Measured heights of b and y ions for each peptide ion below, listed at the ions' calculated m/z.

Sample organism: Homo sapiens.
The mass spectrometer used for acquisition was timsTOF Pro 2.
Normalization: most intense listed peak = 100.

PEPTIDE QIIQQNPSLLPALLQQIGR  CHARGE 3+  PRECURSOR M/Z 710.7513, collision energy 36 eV
345.224=58.1% [y3]
355.234=14.9% [b3]
473.283=14.9% [y4]
498.303=100.0% [y9^2]
554.846=37.8% [y10^2]
601.342=93.3% [y5]
611.351=27.0% [b5]
714.426=29.7% [y6]
725.394=36.5% [b6]
827.510=13.5% [y7]
898.547=51.4% [y8]
909.479=13.5% [b8]
995.600=50.0% [y9]
1108.684=32.4% [y10]

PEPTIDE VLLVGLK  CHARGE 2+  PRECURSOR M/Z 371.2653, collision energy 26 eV
213.160=36.8% [b2]
317.218=33.5% [y3]
416.287=69.1% [y4]
529.371=100.0% [y5]
642.455=32.2% [y6]

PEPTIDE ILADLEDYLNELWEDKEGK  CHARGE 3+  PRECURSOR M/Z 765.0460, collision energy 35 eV
227.175=41.9% [b2]
298.213=8.9% [b3]
333.177=30.6% [y3]
413.239=43.6% [b4]
446.214=59.7% [y7^2]
461.272=46.8% [y4]
526.324=17.7% [b5]
567.277=63.7% [y9^2]
576.299=27.4% [y5]
624.299=23.4% [y10^2]
705.341=34.7% [y6]
762.372=10.5% [y12^2]
770.393=29.8% [b7]
819.886=70.9% [y13^2]
884.407=37.9% [y14^2]
891.421=34.7% [y7]
933.456=23.4% [b8]
940.949=29.8% [y15^2]
980.981=46.8% [b16^2]
998.463=19.4% [y16^2]
1004.505=34.7% [y8]
1033.981=100.0% [y17^2]
1046.540=19.4% [b9]
1090.523=54.8% [y18^2]
1133.547=8.9% [y9]
1247.590=35.5% [y10]
1360.674=32.3% [y11]
1523.738=24.2% [y12]
1638.765=17.7% [y13]

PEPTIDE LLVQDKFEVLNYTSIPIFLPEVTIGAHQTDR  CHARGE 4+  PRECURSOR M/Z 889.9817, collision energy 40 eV
326.244=25.5% [b3]
392.688=52.0% [y7^2]
454.302=25.5% [b4]
487.271=9.8% [b8^2]
519.252=54.9% [y4]
536.805=66.7% [b9^2]
549.289=44.1% [y10^2]
569.329=53.9% [b5]
593.348=27.4% [b10^2]
650.369=73.5% [b11^2]
656.311=55.9% [y5]
662.336=100.0% [y12^2]
718.878=71.6% [y13^2]
727.348=41.2% [y6]
731.901=10.8% [b12^2]
782.424=23.5% [b13^2]
784.370=50.0% [y7]
792.412=26.5% [y14^2]
844.493=38.2% [b7]
848.954=27.4% [y15^2]
882.483=23.5% [b15^2]
897.454=55.9% [y8]
897.481=46.1% [y16^2]
954.023=20.6% [y17^2]
973.535=45.1% [b8]
998.501=64.7% [y9]
1048.063=49.0% [y19^2]
1072.604=45.1% [b9]
1097.570=22.5% [y10]
1185.688=13.7% [b10]
1186.616=43.1% [y21^2]
1299.731=22.5% [b11]
1323.665=51.0% [y12]
1436.749=31.4% [y13]
1583.818=24.5% [y14]
1583.863=19.6% [b28^2]
1650.874=24.5% [b14]

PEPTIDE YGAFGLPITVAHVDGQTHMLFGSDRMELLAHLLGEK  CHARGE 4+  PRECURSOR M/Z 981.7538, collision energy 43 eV
221.092=74.8% [b2]
292.129=59.6% [b3]
439.198=70.7% [b4]
496.219=92.9% [b5]
609.303=100.0% [b6]
696.404=68.7% [y6]
706.356=27.3% [b7]
721.377=26.3% [b14^2]
965.017=38.4% [y17^2]
1099.066=33.3% [y19^2]
1149.590=22.2% [y20^2]
1200.594=42.4% [b23^2]
1242.130=10.1% [y22^2]
1417.707=24.2% [y25^2]
1453.226=40.4% [y26^2]

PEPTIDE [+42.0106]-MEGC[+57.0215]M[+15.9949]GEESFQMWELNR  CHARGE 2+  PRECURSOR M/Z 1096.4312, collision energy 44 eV
289.162=29.3% [y2]
303.101=26.8% [b2]
402.246=76.2% [y3]
520.153=77.4% [b4]
531.289=100.0% [y4]
667.188=20.1% [b5]
717.368=24.4% [y5]
724.210=6.1% [b6]
848.408=28.1% [y6]
853.253=28.1% [b7]
976.467=34.8% [y7]
982.295=21.9% [b8]
1210.567=6.1% [y9]
1216.396=28.7% [b10]
1339.610=7.3% [y10]
1344.454=18.9% [b11]
1475.495=20.1% [b12]
1525.674=6.1% [y12]
1661.574=12.2% [b13]

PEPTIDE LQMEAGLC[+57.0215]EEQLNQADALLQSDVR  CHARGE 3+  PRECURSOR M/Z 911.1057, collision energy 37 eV
242.150=21.7% [b2]
274.187=27.3% [y2]
373.190=38.5% [b3]
389.214=20.3% [y3]
476.246=56.6% [y4]
502.233=23.1% [b4]
508.772=37.1% [y9^2]
573.270=30.1% [b5]
604.305=51.0% [y5]
608.320=62.3% [y11^2]
717.389=100.0% [y6]
721.884=16.8% [y13^2]
743.376=29.4% [b7]
785.913=24.5% [y14^2]
830.473=40.6% [y7]
901.510=7.7% [y8]
903.406=25.2% [b8]
994.971=44.8% [y17^2]
1016.537=95.1% [y9]
1032.449=8.4% [b9]
1087.574=58.1% [y10]
1115.542=30.8% [y20^2]
1161.491=15.4% [b10]
1215.633=15.4% [y11]
1289.550=7.7% [b11]
1329.676=7.0% [y12]
1402.634=16.8% [b12]

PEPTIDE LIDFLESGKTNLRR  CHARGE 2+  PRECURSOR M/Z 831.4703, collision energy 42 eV
342.202=23.9% [b3]
489.271=52.2% [b4]
602.355=80.4% [b5]
659.395=89.1% [y5]
731.397=100.0% [b6]
931.543=97.8% [y8]
1060.586=50.0% [y9]
1173.670=23.9% [y10]
1487.822=21.7% [b13]

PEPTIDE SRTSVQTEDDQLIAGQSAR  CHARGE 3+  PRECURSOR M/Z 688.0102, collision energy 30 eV
330.177=100.0% [b6^2]
333.188=42.7% [y3]
518.268=22.3% [y5]
560.249=10.7% [b10^2]
589.305=64.1% [y6]
624.279=39.8% [b11^2]
659.347=45.6% [b6]
680.821=12.6% [b12^2]
702.389=12.6% [y7]
801.392=23.3% [b15^2]
815.473=20.4% [y8]
1360.634=44.7% [b12]

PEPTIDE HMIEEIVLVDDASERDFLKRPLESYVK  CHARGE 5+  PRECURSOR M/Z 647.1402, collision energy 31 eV
496.282=75.6% [y8^2]
640.276=29.3% [b5]
753.360=100.0% [b6]
852.428=26.8% [b7]
1134.087=29.3% [y19^2]